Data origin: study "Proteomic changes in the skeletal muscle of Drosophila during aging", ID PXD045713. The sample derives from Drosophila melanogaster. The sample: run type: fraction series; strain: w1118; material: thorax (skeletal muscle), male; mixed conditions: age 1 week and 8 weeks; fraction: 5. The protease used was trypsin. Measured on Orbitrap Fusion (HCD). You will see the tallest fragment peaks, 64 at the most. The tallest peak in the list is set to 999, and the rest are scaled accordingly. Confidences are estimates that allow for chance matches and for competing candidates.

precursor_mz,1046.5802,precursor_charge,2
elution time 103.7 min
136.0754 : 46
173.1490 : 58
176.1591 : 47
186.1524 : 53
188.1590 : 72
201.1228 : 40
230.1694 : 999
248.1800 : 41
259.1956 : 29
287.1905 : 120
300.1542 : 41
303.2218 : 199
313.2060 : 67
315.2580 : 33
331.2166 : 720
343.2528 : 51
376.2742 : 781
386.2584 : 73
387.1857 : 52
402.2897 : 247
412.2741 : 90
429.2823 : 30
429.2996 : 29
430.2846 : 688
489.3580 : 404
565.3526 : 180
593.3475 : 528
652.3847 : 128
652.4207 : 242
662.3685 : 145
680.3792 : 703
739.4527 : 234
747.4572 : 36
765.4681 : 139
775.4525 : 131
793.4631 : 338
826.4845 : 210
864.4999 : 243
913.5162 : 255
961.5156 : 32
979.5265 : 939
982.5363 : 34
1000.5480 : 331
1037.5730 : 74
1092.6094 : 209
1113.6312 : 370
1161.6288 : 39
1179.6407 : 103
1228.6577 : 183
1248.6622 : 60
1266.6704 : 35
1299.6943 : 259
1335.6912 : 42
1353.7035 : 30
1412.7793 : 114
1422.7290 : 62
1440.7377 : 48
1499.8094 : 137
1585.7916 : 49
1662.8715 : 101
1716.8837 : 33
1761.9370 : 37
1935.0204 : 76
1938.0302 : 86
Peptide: (+229.16)-TVYSLADLSSSSYLK(+229.16)
Assignment confidence: almost certain, 99%
Modifications: a TMT 6/10/11-plex tag on the N-terminus and a TMT 6/10/11-plex tag on K15; Precursor mass error: -2.2 ppm; Explained intensity: 92%; Cleavages seen: 14 of 14; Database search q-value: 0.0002; Source protein: Cuticular protein 72Ec (Cpr72Ec, Q9VV46); Location: 352-366; Observed mass: 2091.146 Da
Identified fragments: tag ion at 230.1694, b7 at 979.5265, y1 at 376.2742, b1 at 331.2166, b4 at 680.3792, b2 at 430.2846, b3 at 593.3475, y2 at 489.3580, y8 at 1113.6312, b5 at 793.4631, y7 at 1000.5480, y10 at 1299.6943, y6 at 913.5162, a2 at 402.2897, b6 at 864.4999, y3 at 652.4207, y4 at 739.4527, y5 at 826.4845, b8 at 1092.6094, a1 at 303.2218, y9 at 1228.6577, a3 at 565.3526, b4-18 at 662.3685, a5 at 765.4681, y12 at 1499.8094, b5-18 at 775.4525, a4 at 652.3847, y11 at 1412.7793, b9 at 1179.6407, y13 at 1662.8715, b2-18 at 412.2741, precursor-18(2+) at 1037.5730, b12-18 at 1422.7290, b10-18 at 1248.6622, internal SLAD at 387.1857, b13-18 at 1585.7916, b12 at 1440.7377, imm(Y) at 136.0754, b11-18 at 1335.6912, internal LAD at 300.1542, internal SL at 201.1228, b9-18 at 1161.6288, y14 at 1761.9370, b10 at 1266.6704, y7-18 at 982.5363, b14 at 1716.8837, b7-18 at 961.5156, b11 at 1353.7035